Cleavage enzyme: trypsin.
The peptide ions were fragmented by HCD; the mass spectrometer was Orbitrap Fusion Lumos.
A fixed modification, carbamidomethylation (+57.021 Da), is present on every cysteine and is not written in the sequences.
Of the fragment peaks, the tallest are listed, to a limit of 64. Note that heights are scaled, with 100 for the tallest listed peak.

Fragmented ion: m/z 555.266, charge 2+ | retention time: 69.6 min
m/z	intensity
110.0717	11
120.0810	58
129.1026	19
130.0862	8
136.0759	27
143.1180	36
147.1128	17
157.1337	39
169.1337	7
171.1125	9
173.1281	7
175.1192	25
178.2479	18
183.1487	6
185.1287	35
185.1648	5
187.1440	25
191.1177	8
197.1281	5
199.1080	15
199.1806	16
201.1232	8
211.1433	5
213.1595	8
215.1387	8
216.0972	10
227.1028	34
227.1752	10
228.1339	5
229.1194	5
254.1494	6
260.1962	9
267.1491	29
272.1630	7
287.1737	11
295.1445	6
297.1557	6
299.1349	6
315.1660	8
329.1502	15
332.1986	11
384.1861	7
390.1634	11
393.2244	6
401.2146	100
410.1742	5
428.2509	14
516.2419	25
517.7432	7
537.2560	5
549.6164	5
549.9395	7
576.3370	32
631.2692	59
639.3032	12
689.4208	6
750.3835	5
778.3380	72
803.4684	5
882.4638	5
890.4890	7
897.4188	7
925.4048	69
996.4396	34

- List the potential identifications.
  LAFFDDPER (confident)

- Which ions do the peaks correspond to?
  y3 = 401.2146, y6 = 778.3380, y7 = 925.4048, y5 = 631.2692, imm. F = 120.0810, a2 = 157.1337, b2 = 185.1287, y8 = 996.4396, int(PE) = 227.1028, int(FF-CO) = 267.1491, y4 = 516.2419, y1 = 175.1192, int(PE-CO) = 199.1080, b3 = 332.1986, y3-NH3 = 384.1861, int(FF) = 295.1445, int(FFD) = 410.1742

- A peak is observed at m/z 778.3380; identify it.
  Identity of m/z 778.3380: y6 - the last 6 residues (FDDPER), charge 1+.

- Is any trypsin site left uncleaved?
  There are none.